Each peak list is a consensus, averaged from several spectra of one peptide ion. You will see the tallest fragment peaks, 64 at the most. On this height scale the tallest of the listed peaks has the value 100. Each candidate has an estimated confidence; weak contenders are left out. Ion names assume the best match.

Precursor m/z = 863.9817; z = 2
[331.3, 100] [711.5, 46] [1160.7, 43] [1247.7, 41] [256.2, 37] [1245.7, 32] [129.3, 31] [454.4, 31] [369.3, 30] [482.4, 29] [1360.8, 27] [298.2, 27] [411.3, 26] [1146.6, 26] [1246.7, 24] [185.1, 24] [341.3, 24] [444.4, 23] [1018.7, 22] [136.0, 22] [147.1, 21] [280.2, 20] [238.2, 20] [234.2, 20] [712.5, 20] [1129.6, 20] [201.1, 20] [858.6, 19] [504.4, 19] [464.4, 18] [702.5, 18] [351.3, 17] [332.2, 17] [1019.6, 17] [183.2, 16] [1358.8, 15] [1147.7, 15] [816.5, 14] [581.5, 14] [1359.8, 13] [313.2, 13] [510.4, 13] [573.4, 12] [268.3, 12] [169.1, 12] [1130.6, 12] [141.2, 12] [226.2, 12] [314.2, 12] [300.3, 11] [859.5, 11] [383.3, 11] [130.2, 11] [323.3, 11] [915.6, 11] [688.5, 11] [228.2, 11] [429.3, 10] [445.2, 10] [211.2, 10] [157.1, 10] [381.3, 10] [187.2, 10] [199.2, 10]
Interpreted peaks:
y1	147.1
y2	234.2
y3	331.3
y4	444.4
y7	711.5
y8	858.6
y9	1018.7
y10	1146.6
y11	1245.7
y12	1358.8
b2	169.1
b3	256.2
b4	369.3
b5	482.4
b6	581.5
y1-H2O	129.3
y3-H2O	313.2
y10-NH3	1129.6
b3-H2O	238.2
b4-H2O	351.3
b5-H2O	464.4
a2	141.2
a3	228.2
a4	341.3
a5	454.4
y7 M+1	712.5
y8 M+1	859.5
y9 M+1	1019.6
y10-NH3 M+1	1130.6
y10 M+1	1147.7
y11 M+1	1246.7
y12 M+1	1359.8
Call: APSLLVQC[+57.0215]FPGLLPSK
Estimated confidence: firm
Chemical formula: C80H131N19O21S
Calculated mass: 1725.9488 Da
Residues whose order the peaks leave open: A1-P2, P10-L12

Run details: Source organism: Zea mays. Fragmentation method: HCD. Fragments were measured at unit resolution, so match them within 0.5 m/z.